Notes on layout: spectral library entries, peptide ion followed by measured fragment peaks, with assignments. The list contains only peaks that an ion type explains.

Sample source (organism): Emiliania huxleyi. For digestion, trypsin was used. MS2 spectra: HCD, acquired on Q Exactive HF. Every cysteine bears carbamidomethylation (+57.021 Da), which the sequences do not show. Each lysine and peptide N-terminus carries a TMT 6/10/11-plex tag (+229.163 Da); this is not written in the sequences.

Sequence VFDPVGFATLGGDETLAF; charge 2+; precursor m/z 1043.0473
- [591.335:100] b3
- [120.081:78] Imm-F
- [844.477:51] b6
- [230.171:39] cleaved tag
- [187.144:32] internal TL-CO
- [329.239:27] b1
- [787.456:24] b5
- [213.087:18] internal DP
- [237.124:17] y2
- [245.077:16] internal DE
- [301.244:16] a1
- [215.139:16] internal TL
- [688.388:15] b4
- [476.308:14] b2
- [177.103:14] internal GF-CO
- [166.087:13] y1
- [991.548:13] b7
- [230.077:11] internal GGD
- [328.114:11] internal DET-H2O
- [157.134:11] internal LA-CO
- [343.162:10] internal LGGD
- [197.129:9] internal PV
- [185.129:9] internal LA
- [205.098:8] internal GF
- [1062.582:8] b8
- [169.134:8] internal PV-CO
- [759.462:7] a5
- [1145.620:6] b9-H2O
- [171.113:6] internal LG
- [173.056:6] internal GD
- [173.093:5] internal AT
- [185.092:5] internal DP-CO
- [346.125:5] internal DET
- [286.177:5] internal ATL
- [963.550:4] a7
- [254.150:4] internal PVG
- [231.098:4] internal ET
- [217.082:4] internal DE-CO
- [143.118:4] internal LG-CO
Estimated probability: 0.99

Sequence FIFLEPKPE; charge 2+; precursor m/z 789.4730
- [230.170:100] cleaved tag
- [377.239:42] b1
- [120.081:21] Imm-F
- [490.323:18] b2
- [349.244:18] a1
- [637.392:15] b3
- [699.424:13] y4
- [879.518:10] b5
- [462.328:8] a2
- [750.475:6] b4
- [609.397:4] a3
- [667.418:3] b7^2
- [245.113:3] y2
- [810.457:2] y5-H2O
- [584.361:2] y3-H2O
- [851.522:2] a5
Estimated probability: 0.98